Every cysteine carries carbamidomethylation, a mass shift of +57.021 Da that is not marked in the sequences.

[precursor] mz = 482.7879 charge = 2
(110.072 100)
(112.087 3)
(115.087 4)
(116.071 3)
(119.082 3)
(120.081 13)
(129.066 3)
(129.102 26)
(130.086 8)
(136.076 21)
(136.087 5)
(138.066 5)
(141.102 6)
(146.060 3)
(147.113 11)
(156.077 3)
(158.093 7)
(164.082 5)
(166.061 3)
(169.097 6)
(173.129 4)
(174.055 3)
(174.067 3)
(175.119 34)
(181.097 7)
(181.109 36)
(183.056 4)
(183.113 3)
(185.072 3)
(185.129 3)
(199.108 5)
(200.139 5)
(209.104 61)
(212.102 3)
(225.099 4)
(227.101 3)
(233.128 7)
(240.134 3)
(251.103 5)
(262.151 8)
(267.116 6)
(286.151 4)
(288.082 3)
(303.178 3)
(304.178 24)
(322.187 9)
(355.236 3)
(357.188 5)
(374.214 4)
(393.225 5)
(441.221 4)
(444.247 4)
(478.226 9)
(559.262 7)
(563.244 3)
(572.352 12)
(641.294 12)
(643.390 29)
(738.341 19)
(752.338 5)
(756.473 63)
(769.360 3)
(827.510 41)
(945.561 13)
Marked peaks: 175.119 is y(1), 303.178 is y(3), 374.214 is y(4), 572.352 is y(6), 643.390 is y(7), 756.473 is y(8), 827.510 is y(9), 209.104 is b(2), 322.187 is b(3), 393.225 is b(4), 158.093 is y(1)-17, 286.151 is y(3)-17, 357.188 is y(4)-17, 304.178 is b(3)-18, 181.109 is a(2), 129.066 is internal AG, 185.129 is internal AL, 355.236 is internal ALAV, 110.072 is imm. H, 112.087 is imm. R-17
Peptide candidates:
1. HALAVVAGAR (high)
Mass error: -0.2 ppm | Share of listed intensity explained: 61% | Backbone bonds with an ion: 7 of 9 | Peptide ends: one end was not made by the enzyme | Residues the ladder does not order: G8-A9

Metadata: The study covers Spodoptera frugiperda and Trichoplusia ni. Peptides were produced with trypsin as the protease. Note that fragments of known charge are reported as if singly charged.